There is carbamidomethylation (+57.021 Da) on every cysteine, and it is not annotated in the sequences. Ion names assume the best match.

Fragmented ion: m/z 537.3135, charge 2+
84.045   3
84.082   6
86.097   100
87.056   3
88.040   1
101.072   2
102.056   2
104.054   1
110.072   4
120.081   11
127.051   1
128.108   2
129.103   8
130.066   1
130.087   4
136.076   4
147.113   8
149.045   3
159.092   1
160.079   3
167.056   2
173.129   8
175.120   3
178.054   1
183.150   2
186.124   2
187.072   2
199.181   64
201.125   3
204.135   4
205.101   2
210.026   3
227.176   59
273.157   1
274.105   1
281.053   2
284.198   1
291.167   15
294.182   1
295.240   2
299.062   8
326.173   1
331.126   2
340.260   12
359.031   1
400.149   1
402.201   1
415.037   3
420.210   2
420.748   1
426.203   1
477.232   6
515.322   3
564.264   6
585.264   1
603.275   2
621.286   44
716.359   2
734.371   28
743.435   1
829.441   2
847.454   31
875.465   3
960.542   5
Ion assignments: 147.113 -> y1, 204.135 -> y2, 291.167 -> y3, 420.210 -> y4, 477.232 -> y5, 564.264 -> y6, 621.286 -> y7, 734.371 -> y8, 847.454 -> y9, 960.542 -> y10, 227.176 -> b2, 340.260 -> b3, 129.103 -> y1-H2O, 130.087 -> y1-NH3, 186.124 -> y2-H2O, 273.157 -> y3-H2O, 402.201 -> y4-H2O, 603.275 -> y7-H2O, 716.359 -> y8-H2O, 829.441 -> y9-H2O, 199.181 -> a2, 187.072 -> internal GE, 274.105 -> internal SGE, 284.198 -> internal LLG, 331.126 -> internal GSGE, 84.045 -> imm E-H2O, 84.082 -> imm K-NH3, 86.097 -> imm L/I, 102.056 -> imm E
Plausible peptides:
* ILLLGSGESGK (firm, 99%)
Precursor mass error: -0.4 ppm | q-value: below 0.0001 | Protein: Guanine nucleotide-binding protein alpha-3 subunit (FUG_LOCUS187868, A0A4U9EXD0) | Location: 38-48 | Residues whose order the peaks leave open: none

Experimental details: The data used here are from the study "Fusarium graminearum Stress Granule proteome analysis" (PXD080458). The origin of the sample is Fusarium graminearum. Enzymatic digestion was performed using trypsin. Instrument of acquisition: Q Exactive.